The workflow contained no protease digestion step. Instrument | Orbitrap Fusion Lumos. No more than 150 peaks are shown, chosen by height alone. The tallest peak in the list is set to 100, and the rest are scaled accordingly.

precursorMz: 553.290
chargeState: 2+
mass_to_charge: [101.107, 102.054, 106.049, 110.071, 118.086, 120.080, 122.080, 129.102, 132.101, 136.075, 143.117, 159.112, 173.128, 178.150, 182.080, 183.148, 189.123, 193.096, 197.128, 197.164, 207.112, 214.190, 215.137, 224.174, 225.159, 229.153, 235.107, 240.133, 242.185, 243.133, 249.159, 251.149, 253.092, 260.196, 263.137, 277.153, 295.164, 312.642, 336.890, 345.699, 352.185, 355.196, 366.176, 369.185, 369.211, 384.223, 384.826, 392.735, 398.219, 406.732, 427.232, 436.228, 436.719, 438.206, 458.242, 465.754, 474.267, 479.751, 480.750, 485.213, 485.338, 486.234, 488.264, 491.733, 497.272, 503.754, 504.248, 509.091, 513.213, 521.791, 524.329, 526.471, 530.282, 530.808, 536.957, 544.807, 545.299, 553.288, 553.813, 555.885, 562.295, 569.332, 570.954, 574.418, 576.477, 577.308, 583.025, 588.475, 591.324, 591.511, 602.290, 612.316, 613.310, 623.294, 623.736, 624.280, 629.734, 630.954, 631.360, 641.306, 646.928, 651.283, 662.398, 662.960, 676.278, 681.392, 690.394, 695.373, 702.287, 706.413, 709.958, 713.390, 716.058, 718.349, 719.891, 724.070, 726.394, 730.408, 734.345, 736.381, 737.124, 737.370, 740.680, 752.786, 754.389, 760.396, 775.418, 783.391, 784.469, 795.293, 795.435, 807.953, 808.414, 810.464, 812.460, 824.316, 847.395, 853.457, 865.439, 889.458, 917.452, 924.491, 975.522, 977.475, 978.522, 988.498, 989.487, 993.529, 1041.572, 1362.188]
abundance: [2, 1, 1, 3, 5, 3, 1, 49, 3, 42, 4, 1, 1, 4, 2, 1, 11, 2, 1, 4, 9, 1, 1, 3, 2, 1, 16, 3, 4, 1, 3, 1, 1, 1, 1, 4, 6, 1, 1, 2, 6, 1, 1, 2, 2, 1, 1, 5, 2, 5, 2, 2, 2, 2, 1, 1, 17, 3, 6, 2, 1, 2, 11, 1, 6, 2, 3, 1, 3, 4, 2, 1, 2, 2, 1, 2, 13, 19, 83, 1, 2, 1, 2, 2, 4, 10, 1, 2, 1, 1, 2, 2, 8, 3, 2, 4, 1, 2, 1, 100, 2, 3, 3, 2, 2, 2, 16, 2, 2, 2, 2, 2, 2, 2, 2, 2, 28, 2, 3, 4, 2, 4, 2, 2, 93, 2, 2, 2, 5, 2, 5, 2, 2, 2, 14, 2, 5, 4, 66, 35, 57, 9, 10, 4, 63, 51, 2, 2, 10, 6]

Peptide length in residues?
9 residues.

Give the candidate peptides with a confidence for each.
KLM(+15.99)DHIYAV (confidence 99%)

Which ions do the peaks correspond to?
a(1) 101.11; H immonium 110.07; y(1) 118.09; Y immonium 136.08; y(2) 189.12; YA-CO internal 207.11; a(2) 214.19; b(2)-H2O 224.17; b(2)-NH3 225.16; YA internal 235.11; b(2) 242.19; IY-CO internal 249.16; HI internal 251.15; DH internal 253.09; IY internal 277.15; b(5)-NH3²⁺ 312.64; y(3) 352.19; DHI internal 366.18; b(6)-NH3²⁺ 369.19; b(4)-H2O 486.23; b(4) 504.25; LM(+15.99)DH internal 513.21; prec²⁺ 553.29; b(5)-CH4SO 577.31; a(5) 613.31; b(5)-H2O 623.29; b(5)-NH3 624.28; b(5) 641.31; b(6)-CH4SO 690.39; a(6) 726.39; b(6)-H2O 736.38; b(6)-NH3 737.37; b(6) 754.39; b(7)-CH4SO 853.46; a(7) 889.46; b(7) 917.45; b(8)-CH4SO 924.49; y(8) 977.48; b(8) 988.50

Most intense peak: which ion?
The signal at m/z 641.306 is annotated b(5): the first 5 residues (KLMDH), charge 1+.

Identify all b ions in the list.
b2, b4, b5, b6, b7 and b8.

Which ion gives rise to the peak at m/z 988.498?
The ion at m/z 988.498 is b(8), corresponding to the first 8 residues (KLMDHIYA), charge 1+.